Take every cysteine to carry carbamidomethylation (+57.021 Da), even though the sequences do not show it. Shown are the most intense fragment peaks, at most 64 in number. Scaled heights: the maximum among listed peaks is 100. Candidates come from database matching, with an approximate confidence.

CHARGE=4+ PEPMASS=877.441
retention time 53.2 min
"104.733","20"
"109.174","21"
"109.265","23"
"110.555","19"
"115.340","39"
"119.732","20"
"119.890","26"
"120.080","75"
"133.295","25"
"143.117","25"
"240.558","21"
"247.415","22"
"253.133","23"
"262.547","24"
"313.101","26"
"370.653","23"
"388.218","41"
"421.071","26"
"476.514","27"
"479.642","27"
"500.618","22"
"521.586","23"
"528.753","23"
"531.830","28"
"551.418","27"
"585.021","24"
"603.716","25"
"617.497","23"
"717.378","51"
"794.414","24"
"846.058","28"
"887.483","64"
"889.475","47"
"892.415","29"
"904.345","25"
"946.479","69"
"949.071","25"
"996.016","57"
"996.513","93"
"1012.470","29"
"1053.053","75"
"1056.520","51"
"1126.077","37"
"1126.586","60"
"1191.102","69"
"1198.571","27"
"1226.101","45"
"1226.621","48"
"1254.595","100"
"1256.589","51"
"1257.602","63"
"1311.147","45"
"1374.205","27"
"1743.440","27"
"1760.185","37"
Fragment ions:
immonium F	120.080
a2	143.117
y4	388.218
b10++	528.753
y7	717.378
y9	887.483
y19++	946.479
y20++	996.016
y20++ isotope	996.513
b10	1056.520
y22++	1126.077
y22++ isotope	1126.586
b12	1256.589
b12 isotope	1257.602
Match: GLSEGHTFQVAEFIVDTRNAGYGGLGLSIEGPSK - tentative
Measured neutral mass: 3505.735 Da

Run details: The sample was prepared from Homo sapiens. Proteolysis was carried out with trypsin. Method used for fragmentation: HCD.